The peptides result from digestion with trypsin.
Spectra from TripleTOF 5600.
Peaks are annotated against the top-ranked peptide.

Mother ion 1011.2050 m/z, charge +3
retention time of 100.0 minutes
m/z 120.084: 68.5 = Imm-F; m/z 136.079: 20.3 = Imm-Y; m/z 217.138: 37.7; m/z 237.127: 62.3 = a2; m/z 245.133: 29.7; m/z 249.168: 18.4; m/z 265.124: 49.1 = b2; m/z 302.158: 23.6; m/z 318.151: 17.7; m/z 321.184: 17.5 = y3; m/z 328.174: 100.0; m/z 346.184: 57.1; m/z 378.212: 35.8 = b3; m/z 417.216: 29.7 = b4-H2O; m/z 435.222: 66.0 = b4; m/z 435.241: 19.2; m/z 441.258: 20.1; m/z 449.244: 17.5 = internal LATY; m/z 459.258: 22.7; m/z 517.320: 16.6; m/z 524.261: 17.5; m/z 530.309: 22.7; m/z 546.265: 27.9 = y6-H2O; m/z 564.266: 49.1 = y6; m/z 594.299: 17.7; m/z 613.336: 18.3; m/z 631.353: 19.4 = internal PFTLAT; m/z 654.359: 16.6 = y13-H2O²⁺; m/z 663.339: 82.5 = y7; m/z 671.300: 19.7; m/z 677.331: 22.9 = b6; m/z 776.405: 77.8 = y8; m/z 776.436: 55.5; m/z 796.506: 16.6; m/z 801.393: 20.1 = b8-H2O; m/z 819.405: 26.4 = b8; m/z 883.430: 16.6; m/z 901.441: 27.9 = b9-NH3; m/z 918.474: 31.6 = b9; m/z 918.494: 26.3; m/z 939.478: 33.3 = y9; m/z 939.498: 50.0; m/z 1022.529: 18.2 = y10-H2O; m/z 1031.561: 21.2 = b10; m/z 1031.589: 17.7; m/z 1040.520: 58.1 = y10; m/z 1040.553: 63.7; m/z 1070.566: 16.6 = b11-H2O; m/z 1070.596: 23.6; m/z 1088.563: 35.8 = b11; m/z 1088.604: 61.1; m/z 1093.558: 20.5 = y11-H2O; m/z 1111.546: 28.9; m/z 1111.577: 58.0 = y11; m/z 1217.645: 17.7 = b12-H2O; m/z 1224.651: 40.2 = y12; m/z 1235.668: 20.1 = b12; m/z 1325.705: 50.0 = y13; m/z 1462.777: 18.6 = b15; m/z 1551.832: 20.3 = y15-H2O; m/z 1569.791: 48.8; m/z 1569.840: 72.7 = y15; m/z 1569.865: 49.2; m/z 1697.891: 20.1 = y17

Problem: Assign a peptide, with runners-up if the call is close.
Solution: TYIGNQAAVLGFVGAPFTLATYIVEGGSSK
ID confidence: secure

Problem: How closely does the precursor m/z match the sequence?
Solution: Calculated m/z: 1011.1974; error: +7.6 ppm.

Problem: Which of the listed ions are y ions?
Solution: y3, y6, y7, y8, y9, y10, y11, y12, y13, y15 and y17.

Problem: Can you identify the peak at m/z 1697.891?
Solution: At m/z 1697.891 the ion is y17, which denotes the last 17 residues (GAPFTLATYIVEGGSSK), charge 1+.

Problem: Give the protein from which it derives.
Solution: Uroporphyrinogen decarboxylase (CHLRE_11g467700v5, A8JC21), residues 172 to 201.